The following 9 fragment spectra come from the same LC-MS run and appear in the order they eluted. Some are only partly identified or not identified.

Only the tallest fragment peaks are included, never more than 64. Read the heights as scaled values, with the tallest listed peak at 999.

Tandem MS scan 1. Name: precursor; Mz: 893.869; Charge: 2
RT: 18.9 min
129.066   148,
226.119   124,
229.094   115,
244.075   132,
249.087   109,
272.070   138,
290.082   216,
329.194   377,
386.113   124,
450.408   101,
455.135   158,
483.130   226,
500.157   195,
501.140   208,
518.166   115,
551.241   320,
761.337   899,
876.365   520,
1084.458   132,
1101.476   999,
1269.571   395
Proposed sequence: EC[Carbamidomethyl]NNPAPQN[Deamidated]GGASC[Carbamidomethyl]PGR
Conf.: fairly confident
Modifications: carbamidomethylation on C2, deamidation on N9 and carbamidomethylation on C14; Protein match: Complement C8 alpha chain (C8A, A0A5F5PQS3); Neutral mass: 1785.723 Da; Order not shown by the fragments: E1-C2, P5-A6, P7-Q8, G10-C14, P15-R17
Fragment annotation: {"129.066": "int. GA", "226.119": "int. PQ", "229.094": "int. NN", "272.070": "b2-H2O", "290.082": "b2", "329.194": "y3", "386.113": "b3-H2O", "500.157": "b4-H2O", "501.140": "b4-NH3", "518.166": "b4", "551.241": "y11++", "761.337": "y8", "876.365": "y9", "1084.458": "y11-NH3", "1101.476": "y11", "1269.571": "y13"}

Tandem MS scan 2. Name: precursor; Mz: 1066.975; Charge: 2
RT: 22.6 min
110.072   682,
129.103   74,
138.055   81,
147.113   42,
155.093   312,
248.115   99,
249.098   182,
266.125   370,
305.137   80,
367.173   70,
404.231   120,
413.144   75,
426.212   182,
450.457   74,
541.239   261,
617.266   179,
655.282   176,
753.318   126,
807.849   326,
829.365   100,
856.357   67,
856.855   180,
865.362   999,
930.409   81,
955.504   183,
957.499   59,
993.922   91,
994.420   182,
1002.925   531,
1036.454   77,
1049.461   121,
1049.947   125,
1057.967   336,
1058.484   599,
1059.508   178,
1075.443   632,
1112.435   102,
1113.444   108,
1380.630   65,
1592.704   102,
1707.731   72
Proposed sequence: HQTVEQNTDGRNPDDWAK plus a sodium ion in place of a proton (+21.982 Da), site not determined
Conf.: tentative
Neutral mass: 2131.935 Da
Fragment annotation: {"110.072": "H immonium", "129.103": "y1-H2O", "147.113": "y1", "248.115": "b2-H2O", "249.098": "b2-NH3", "266.125": "b2", "367.173": "b3", "404.231": "y3", "541.239": "y4", "753.318": "y6", "856.357": "b15-H2O++", "856.855": "b15-NH3++", "865.362": "b15++", "993.922": "b17++", "994.420": "b17++ 13C", "1057.967": "prec-H2O++", "1380.630": "b12", "1592.704": "b14"}

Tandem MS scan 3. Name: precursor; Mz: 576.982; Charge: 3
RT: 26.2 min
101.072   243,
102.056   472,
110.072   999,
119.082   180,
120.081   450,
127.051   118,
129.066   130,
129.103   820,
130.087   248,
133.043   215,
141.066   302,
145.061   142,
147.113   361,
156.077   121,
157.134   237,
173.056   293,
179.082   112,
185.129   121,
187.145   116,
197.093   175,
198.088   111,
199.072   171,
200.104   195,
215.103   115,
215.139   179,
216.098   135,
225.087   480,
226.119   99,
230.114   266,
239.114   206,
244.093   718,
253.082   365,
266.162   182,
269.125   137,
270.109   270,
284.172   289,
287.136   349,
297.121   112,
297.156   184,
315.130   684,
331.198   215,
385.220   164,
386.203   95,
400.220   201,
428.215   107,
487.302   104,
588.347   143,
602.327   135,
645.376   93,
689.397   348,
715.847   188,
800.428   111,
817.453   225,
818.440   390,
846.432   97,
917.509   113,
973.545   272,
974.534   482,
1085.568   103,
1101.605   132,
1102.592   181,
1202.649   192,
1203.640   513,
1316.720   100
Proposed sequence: VNGAAITQGVQ[Deamidated]TTRPSK
Conf.: confident
Modifications: deamidation on Q11; Protein match: Immmunoglobulin lambda light chain variable region (IGL, A0A0A1E487); Neutral mass: 1727.924 Da; Order not shown by the fragments: V1-A5, P15-S16
Fragment annotation: {"101.072": "Q immonium", "129.103": "y1-H2O", "130.087": "y1-NH3", "147.113": "y1", "197.093": "b2-NH3", "200.104": "int. GAA", "269.125": "int. TQG-H2O", "287.136": "int. TQG", "331.198": "y3", "386.203": "int. TQGV", "400.220": "int. ITQG", "487.302": "y4", "588.347": "y5", "602.327": "y11++", "689.397": "y6", "800.428": "y7-H2O", "818.440": "y7", "917.509": "y8", "974.534": "y9", "1085.568": "y10-NH3", "1102.592": "y10", "1203.640": "y11", "1316.720": "y12"}

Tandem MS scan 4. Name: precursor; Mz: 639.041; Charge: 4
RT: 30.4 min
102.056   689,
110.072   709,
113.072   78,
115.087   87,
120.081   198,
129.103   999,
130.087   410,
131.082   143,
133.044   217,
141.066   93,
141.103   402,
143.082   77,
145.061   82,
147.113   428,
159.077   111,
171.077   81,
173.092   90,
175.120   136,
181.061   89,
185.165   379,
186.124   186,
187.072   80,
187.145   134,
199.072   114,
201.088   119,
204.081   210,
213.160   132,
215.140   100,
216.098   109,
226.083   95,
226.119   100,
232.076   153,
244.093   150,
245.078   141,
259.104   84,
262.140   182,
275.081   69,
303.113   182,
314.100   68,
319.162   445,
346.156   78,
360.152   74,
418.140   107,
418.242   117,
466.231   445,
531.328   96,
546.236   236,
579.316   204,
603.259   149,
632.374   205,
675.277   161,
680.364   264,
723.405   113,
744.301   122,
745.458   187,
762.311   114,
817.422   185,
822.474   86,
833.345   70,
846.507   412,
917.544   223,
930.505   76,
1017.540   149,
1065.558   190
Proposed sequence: KC[Carbamidomethyl]AADESAENC[Carbamidomethyl]DK[Carbamidomethyl]SLHTLFGDK
Conf.: doubtful
Could also be: KC[Carbamidomethyl]AADESAE[Carbamidomethyl]NC[Carbamidomethyl]DKSLHTLFGDK (doubtful); KC[Carbamidomethyl]AADESAENC[Carbamidomethyl]D[Carbamidomethyl]KSLHTLFGDK (doubtful)
These differ only in where the modification sits.
Neutral mass: 2552.135 Da
Fragment annotation (top candidate): {"102.056": "E immonium", "110.072": "H immonium", "120.081": "F immonium", "129.103": "y1-H2O", "130.087": "y1-NH3", "133.044": "C(cam) immonium", "147.113": "y1", "262.140": "y2", "303.113": "int. C[Carbamidomethyl]AA", "319.162": "y3", "418.140": "int. C[Carbamidomethyl]AAD", "466.231": "y4", "546.236": "b5", "579.316": "y5", "675.277": "b6", "680.364": "y6", "744.301": "b7-H2O", "762.311": "b7", "817.422": "y7", "833.345": "b8", "930.505": "y8", "1017.540": "y9"}

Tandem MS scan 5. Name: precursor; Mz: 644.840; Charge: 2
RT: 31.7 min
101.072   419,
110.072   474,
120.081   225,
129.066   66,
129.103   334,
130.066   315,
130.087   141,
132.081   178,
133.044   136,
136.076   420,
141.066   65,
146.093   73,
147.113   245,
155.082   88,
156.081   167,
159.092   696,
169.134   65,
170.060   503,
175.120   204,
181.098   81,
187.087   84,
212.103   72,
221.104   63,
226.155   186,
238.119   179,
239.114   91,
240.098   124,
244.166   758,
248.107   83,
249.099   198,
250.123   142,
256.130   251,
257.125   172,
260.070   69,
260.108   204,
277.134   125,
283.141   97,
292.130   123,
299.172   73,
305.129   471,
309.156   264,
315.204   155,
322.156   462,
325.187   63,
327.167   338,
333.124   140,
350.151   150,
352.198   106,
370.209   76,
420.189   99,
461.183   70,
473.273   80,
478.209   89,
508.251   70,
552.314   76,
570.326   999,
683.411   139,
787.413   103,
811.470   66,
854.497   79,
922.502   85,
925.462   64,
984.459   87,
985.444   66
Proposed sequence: WYQQIPGTAPK
Conf.: confident
Modifications: none; Neutral mass: 1287.665 Da; Order not shown by the fragments: W1-Y2, G7-T8
Fragment annotation: {"101.072": "Q immonium", "129.103": "y1-H2O", "130.087": "y1-NH3", "136.076": "Y immonium", "147.113": "y1", "159.092": "W immonium", "226.155": "y2-H2O", "238.119": "int. PGT-H2O", "244.166": "y2", "256.130": "int. PGT", "315.204": "y3", "322.156": "a2", "327.167": "int. PGTA", "350.151": "b2", "370.209": "int. QQI", "420.189": "int. YQQ", "461.183": "b3-NH3", "473.273": "y5", "478.209": "b3", "552.314": "y6-H2O", "570.326": "y6", "683.411": "y7", "811.470": "y8", "922.502": "y9-NH3"}

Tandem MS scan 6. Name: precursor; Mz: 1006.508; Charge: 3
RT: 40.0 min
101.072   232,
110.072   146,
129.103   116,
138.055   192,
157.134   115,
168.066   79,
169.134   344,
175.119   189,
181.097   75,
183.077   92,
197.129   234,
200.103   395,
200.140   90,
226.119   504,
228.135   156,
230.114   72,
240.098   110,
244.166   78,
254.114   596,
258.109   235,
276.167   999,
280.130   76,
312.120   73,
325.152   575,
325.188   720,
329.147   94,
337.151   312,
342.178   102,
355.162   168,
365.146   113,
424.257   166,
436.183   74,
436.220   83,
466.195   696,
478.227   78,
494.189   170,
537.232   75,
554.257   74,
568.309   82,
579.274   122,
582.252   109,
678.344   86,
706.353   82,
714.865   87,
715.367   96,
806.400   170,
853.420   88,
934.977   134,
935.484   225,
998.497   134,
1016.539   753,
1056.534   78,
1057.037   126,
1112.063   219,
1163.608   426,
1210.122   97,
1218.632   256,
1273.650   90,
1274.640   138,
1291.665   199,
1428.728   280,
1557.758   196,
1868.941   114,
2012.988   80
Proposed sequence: D[Dehydrated]GVAQEPVQVGSPTIEHQFPLGAVTSDTR
Conf.: fairly confident
Modifications: dehydration on D1; Protein match: Alpha-1-B glycoprotein (A1BG, F6VJR6); Neutral mass: 3016.502 Da; Order not shown by the fragments: D1-V3, Q5-E6, P7-Q9, V10-S12, P13-I15, P20-L21, G22-A23, S26-D27
Fragment annotation: {"101.072": "Q immonium", "110.072": "H immonium", "169.134": "int. PV-CO", "175.119": "y1", "197.129": "int. PV", "200.103": "int. AQ", "200.140": "int. VQ-CO", "226.119": "a3", "228.135": "int. VQ", "230.114": "int. QE-CO", "240.098": "int. QE-H2O", "254.114": "b3", "258.109": "int. QE", "276.167": "y2", "325.152": "b4", "325.188": "int. PVQ", "329.147": "int. AQE", "337.151": "int. QEP-H2O", "355.162": "int. QEP", "424.257": "int. PVQV", "436.183": "b5-NH3", "478.227": "y4", "554.257": "a6", "568.309": "int. PVQVGS", "579.274": "y5", "582.252": "b6", "678.344": "y6", "706.353": "y13-NH3++", "714.865": "y13++", "715.367": "y13++ 13C", "806.400": "y8", "934.977": "y17++", "935.484": "y17++ 13C", "998.497": "y19-NH3++", "1016.539": "y10", "1056.534": "y20++", "1057.037": "y20++ 13C", "1112.063": "y21-NH3++", "1163.608": "y11", "1210.122": "y23-NH3++", "1218.632": "y23++", "1273.650": "y12-H2O", "1274.640": "y12-NH3", "1291.665": "y12", "1428.728": "y13", "1557.758": "y14", "1868.941": "y17"}

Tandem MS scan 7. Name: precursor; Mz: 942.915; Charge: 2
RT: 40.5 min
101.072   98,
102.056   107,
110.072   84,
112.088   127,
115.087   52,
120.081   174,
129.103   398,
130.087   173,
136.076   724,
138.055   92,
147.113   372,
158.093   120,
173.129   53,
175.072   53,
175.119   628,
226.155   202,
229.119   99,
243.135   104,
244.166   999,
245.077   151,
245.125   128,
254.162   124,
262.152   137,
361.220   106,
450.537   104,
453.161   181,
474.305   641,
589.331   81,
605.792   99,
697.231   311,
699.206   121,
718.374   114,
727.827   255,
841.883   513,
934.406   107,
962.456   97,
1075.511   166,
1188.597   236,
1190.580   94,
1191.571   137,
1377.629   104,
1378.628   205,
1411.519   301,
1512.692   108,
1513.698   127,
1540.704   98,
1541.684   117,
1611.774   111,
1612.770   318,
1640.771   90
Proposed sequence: SDLDEDIMPEEDIVSR plus a sodium ion in place of a proton (+21.982 Da), site not determined
Conf.: fairly confident
Protein match: Complement C3 (C3, A0A9L0RG95); Neutral mass: 1883.815 Da
Fragment annotation: {"102.056": "E immonium", "112.088": "R-NH3 immonium", "158.093": "y1-NH3", "175.119": "y1", "245.125": "y2-NH3", "262.152": "y2", "361.220": "y3", "453.161": "b4", "474.305": "y4", "589.331": "y5", "697.231": "b6", "718.374": "y6", "934.406": "prec-NH3++", "1075.511": "y9", "1188.597": "y10", "1411.519": "b12"}

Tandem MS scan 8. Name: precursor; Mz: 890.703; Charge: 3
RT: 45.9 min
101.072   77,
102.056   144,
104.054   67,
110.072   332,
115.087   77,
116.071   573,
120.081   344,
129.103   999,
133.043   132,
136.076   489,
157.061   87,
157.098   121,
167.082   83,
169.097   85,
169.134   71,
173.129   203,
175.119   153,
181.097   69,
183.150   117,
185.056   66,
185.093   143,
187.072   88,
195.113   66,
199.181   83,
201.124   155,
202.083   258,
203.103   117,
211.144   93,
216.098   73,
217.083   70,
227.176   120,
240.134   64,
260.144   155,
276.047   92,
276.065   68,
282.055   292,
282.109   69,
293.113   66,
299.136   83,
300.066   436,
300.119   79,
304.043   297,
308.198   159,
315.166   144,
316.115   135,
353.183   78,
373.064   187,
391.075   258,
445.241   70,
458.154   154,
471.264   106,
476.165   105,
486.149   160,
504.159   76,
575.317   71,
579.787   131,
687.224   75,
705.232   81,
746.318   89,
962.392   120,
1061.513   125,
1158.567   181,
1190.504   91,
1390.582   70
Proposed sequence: C[Pyro-carbamidomethyl]C[Carbamidomethyl]SINSPPLYC[Carbamidomethyl]DSEIDAEMKNSP
Conf.: tentative
Neutral mass: 2669.087 Da
Fragment annotation: {"102.056": "E immonium", "104.054": "M immonium", "116.071": "y1", "133.043": "C(cam) immonium", "136.076": "Y immonium", "185.093": "y2-H2O", "203.103": "y2", "276.047": "a2", "299.136": "y3-H2O", "300.119": "y3-NH3", "304.043": "b2", "308.198": "int. PPL", "315.166": "int. SIN", "316.115": "int. DAE", "373.064": "b3-H2O", "391.075": "b3", "445.241": "y4", "471.264": "int. PPLY", "476.165": "a4", "486.149": "b4-H2O", "504.159": "b4", "687.224": "b6-H2O", "705.232": "b6", "746.318": "int. PPLYC[Carbamidomethyl]D"}

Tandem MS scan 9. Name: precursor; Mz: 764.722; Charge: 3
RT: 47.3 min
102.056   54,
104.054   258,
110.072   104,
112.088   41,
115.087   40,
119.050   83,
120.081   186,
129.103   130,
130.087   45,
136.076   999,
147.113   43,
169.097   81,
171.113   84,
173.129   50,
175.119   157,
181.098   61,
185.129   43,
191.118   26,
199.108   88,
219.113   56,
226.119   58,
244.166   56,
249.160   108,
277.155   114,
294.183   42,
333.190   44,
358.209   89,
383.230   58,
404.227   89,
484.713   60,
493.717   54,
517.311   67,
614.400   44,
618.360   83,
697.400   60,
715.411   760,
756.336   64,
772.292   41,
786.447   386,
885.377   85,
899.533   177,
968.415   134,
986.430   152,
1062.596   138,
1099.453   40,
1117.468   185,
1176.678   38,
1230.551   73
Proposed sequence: LPQGC[Carbamidomethyl]AEQ[Deamidated]TMLYLAPTLAASR
Conf.: fairly confident
Could also be: LPQ[Deamidated]GC[Carbamidomethyl]AEQTMLYLAPTLAASR (doubtful)
These differ only in where the modification sits.
Modifications: carbamidomethylation on C5 and deamidation on Q8; Protein match: C4a anaphylatoxin (LOC100059239, A0A9L0R7H5); Neutral mass: 2291.144 Da; Order not shown by the fragments: L1-E7, A19-S20
Fragment annotation (top candidate): {"102.056": "E immonium", "104.054": "M immonium", "112.088": "R-NH3 immonium", "136.076": "Y immonium", "169.097": "int. AP", "171.113": "int. PT-CO", "175.119": "y1", "181.098": "int. PT-H2O", "185.129": "int. LA", "199.108": "int. PT", "226.119": "int. PQ", "249.160": "int. LY-CO", "277.155": "int. LY", "333.190": "y3", "358.209": "y7++", "383.230": "int. LAPT", "404.227": "y4", "517.311": "y5", "618.360": "y6", "697.400": "y7-H2O", "715.411": "y7", "756.336": "b7", "786.447": "y8", "885.377": "b8", "899.533": "y9", "968.415": "b9-H2O", "986.430": "b9", "1062.596": "y10", "1099.453": "b10-H2O", "1117.468": "b10", "1230.551": "b11"}

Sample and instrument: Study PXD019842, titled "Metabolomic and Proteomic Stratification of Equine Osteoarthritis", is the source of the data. The biological source of the sample is Equus caballus. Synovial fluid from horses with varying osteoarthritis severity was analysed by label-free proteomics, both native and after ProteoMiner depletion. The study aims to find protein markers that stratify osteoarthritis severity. Experimental condition: material: synovial fluid; extract: native (no depletion). Enzyme used for proteolysis: trypsin. Mass spectrometer used: Q Exactive.